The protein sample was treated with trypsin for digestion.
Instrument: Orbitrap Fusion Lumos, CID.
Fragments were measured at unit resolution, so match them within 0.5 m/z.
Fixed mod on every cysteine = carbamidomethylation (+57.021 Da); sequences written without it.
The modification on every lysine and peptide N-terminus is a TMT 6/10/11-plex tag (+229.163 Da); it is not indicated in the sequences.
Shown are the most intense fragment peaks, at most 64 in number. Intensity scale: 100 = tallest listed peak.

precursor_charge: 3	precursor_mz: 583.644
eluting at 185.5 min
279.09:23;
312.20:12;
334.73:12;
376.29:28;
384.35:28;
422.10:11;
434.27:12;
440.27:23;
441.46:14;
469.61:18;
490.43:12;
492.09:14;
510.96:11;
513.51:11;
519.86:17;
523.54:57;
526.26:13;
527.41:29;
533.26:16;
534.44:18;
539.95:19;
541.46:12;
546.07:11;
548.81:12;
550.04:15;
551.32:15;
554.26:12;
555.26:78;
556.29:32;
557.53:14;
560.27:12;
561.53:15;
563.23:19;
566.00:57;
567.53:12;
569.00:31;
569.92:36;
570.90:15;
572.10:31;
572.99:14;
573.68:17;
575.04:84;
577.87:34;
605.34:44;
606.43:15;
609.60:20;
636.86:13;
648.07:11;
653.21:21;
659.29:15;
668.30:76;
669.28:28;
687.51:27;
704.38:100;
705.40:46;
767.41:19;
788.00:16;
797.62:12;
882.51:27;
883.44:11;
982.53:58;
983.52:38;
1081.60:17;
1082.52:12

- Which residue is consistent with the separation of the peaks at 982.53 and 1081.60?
  Observed difference: 99.07. Matching residue: valine (V). Residue mass: 99.07.

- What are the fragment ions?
  312.20  y2
440.27  y3
555.26  y4
668.30  y5
334.73  y5^2+
767.41  y6
384.35  y6^2+
882.51  y7
523.54  y8^2+
605.34  b3
704.38  b4
982.53  b6
1081.60  b7
541.46  b7^2+
788.00  b11^2+
577.87  parent-H2O^3+
556.29  y4 13C
606.43  b3 13C
669.28  y5 13C
705.40  b4 13C
883.44  y7 13C
983.52  b6 13C
1082.52  b7 13C

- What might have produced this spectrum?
  1) DFLVYDVLDQHR	99%